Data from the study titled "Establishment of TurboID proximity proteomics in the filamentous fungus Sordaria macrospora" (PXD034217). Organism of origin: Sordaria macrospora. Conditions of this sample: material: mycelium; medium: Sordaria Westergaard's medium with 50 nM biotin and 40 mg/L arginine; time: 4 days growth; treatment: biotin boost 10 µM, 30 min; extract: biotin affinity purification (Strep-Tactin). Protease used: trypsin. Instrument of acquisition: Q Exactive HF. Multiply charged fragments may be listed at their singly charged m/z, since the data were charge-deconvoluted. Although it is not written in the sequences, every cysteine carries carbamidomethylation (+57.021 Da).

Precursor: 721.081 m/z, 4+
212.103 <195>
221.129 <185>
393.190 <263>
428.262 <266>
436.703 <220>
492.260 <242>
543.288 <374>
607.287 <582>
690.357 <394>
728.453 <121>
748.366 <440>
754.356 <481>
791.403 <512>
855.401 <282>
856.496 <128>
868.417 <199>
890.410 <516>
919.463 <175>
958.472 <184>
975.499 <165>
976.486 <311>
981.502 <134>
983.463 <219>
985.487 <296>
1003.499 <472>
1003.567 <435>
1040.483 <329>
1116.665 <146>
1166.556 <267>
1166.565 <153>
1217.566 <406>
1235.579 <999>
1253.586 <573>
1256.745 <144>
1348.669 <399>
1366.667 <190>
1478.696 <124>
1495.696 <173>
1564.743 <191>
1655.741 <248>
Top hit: ETSHALHNLYSLECWGGATFDVAM[Oxidation]R
Confidence in the match: high, 99%
Cleavages seen: 14 of 24
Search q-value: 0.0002
Taxon: Sordaria macrospora
Neutral mass: 2880.295 Da
Residues the ladder does not order: E1-N8, G17-A18, A23-R25
Peak identities:
393.190,y3
428.262,y4-CH4SO
436.703,b8-H2O 2+
492.260,y4
543.288,y5-CH4SO
607.287,y5
690.357,y6-CH4SO
748.366,b13 2+
754.356,y6
791.403,y7-CH4SO
855.401,y7
890.410,b8
919.463,y9-CH4SO
975.499,a9
976.486,y10-CH4SO
983.463,y9
985.487,b9-H2O
1003.499,b9
1040.483,y10
1166.556,b10
1235.579,b11-H2O
1253.586,b11
1348.669,b12-H2O
1366.667,b12
1478.696,b13-NH3
1495.696,b13
1655.741,b14